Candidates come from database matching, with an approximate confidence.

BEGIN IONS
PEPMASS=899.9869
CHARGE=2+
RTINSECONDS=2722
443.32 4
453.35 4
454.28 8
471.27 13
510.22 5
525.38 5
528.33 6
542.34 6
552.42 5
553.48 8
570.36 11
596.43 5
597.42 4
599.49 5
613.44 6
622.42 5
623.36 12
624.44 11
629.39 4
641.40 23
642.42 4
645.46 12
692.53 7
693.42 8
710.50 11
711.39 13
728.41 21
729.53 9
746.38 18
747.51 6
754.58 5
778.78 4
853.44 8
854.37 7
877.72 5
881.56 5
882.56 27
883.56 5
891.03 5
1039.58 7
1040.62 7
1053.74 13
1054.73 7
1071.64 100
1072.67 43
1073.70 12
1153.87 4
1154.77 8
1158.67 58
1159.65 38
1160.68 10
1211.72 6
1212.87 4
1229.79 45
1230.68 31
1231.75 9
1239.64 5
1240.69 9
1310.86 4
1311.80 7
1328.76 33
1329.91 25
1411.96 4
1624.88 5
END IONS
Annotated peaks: y6 645.46; y7 +T 746.38; y10 +PEV 1071.64; y11 +S 1158.67; y12 +A 1229.79; y13 +V 1328.76; b5 471.27; b6 +V 570.36; b7 +A 641.40; b8 +S 728.41; b11 +PEV 1053.74; b12 +T 1154.77; b17 1624.88; y13-H2O 1310.86; y13-NH3 1311.80; b5-H2O 453.35; b5-NH3 454.28; b6-H2O 552.42; b6-NH3 553.48; b7-H2O 623.36; b8-H2O 710.50; b8-NH3 711.39; a5 443.32; a6 542.34; a7 613.44; precursor-H2O²⁺ 891.03; b7 iso1 642.42; b8 iso1 729.53; y7 iso1 747.51; b11 iso1 1054.73; y10 iso1 1072.67; y11 iso1 1159.65; y12 iso1 1230.68; y13 iso1 1329.91
Candidate: SGVNIVASPEVTGTVNVR, very strong, 99%
Chemical formula: C76H131N23O27
Theoretical neutral mass: 1797.9585 Da
Share of listed intensity explained: 75%
Bond coverage: 7 of 17
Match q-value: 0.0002
Measured neutral mass: 1797.959 Da

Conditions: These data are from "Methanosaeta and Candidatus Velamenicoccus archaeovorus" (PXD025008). Conditions of this sample: run type: fraction series; organism: Methanosaeta and Candidatus Velamenicoccus archaeovorus (enrichment culture); material: cells; medium: methanogenic medium with limonene as carbon source; extract: 10 000 S pellet (10kS cells); fraction: gel slice 01. Proteins were cut into peptides with trypsin. Fragmentation by CID; spectra measured on LTQ Orbitrap Velos. Fragment m/z values are accurate only to about 0.5.